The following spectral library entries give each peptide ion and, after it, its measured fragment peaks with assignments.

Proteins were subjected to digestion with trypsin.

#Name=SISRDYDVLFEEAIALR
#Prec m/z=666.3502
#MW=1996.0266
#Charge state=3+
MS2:
143.117 ... 2
157.134 ... 3 int AI-CO
158.092 ... 4 y(1)-NH3
173.129 ... 13 a(2)
175.119 ... 27 y(1)
185.128 ... 4 int AI
201.087 ... 1 int EA
201.123 ... 2 b(2)
215.139 ... 2
233.165 ... 12 int LF-CO
241.082 ... 2 int EE-H2O
249.123 ... 17 int FE-CO
259.092 ... 4 int EE
261.158 ... 3 int LF
271.176 ... 7 y(2)-NH3
277.118 ... 25 int FE
288.203 ... 15 y(2)
314.173 ... 2 int EAI
330.128 ... 3 int EEA
342.214 ... 7 y(3)-NH3
359.240 ... 34 y(3)
377.057 ... 1
406.161 ... 3 int FEE
419.707 ... 2
423.355 ... 2
472.323 ... 31 y(4)
477.194 ... 2 int FEEA
543.361 ... 51 y(5)
559.279 ... 2 b(5)
637.253 ... 3
654.394 ... 7 y(6)-H2O
655.385 ... 3
672.404 ... 64 y(6)
783.435 ... 10 y(7)-H2O
801.448 ... 62 y(7)
837.375 ... 100 b(7)
839.375 ... 11
936.442 ... 82 b(8)
948.515 ... 57 y(8)
950.509 ... 4
1021.525 ... 14 a(9)
1049.528 ... 59 b(9)
1061.597 ... 4 y(9)
1098.522 ... 3
1168.609 ... 3
1169.610 ... 3
1196.597 ... 12 b(10)
1325.629 ... 3 b(11)
1525.747 ... 3
1822.040 ... 2
$$$$
Probability correct: 0.99